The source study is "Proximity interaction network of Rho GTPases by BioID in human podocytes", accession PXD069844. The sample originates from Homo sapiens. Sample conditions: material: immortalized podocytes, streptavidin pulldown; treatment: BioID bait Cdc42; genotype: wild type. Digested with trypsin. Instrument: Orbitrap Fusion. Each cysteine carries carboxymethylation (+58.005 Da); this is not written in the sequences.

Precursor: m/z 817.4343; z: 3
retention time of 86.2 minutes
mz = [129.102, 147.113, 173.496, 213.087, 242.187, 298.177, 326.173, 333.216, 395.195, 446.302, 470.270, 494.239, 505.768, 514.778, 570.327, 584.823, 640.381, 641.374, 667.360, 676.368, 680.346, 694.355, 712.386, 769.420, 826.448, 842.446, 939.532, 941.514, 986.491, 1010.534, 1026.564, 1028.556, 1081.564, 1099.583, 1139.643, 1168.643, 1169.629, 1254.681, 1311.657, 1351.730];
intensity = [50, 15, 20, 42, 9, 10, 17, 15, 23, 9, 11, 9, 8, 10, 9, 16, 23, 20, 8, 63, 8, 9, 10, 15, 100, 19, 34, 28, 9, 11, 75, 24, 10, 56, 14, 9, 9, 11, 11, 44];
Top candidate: IKGGADVSGGVSAPDISLGEGHLSVK
Estimated confidence: near certain
Theoretical neutral mass: 2449.2813 Da
Explained intensity: 85%
Backbone bonds with an ion: 16 of 25
Taxon: Homo sapiens
Observed mass: 2449.281 Da
Fragment ions:
129.10 → y1-H2O+
147.11 → y1+
213.09 → internal-PD
242.19 → b2+
326.17 → internal-PDI
333.22 → y3+
446.30 → y4+
470.27 → y9++
505.77 → b12-H2O++
514.78 → b12++
570.33 → y11++
640.38 → y6+
641.37 → b7+
667.36 → y13-H2O++
676.37 → y13++
769.42 → y7+
826.45 → y8+
842.45 → b10+
939.53 → y9+
941.51 → b11+
1010.53 → b12-H2O+
1026.56 → y10+
1028.56 → b12+
1081.56 → b13-H2O+
1099.58 → b13+
1139.64 → y11+
1254.68 → y12+
1311.66 → b15+
1351.73 → y13+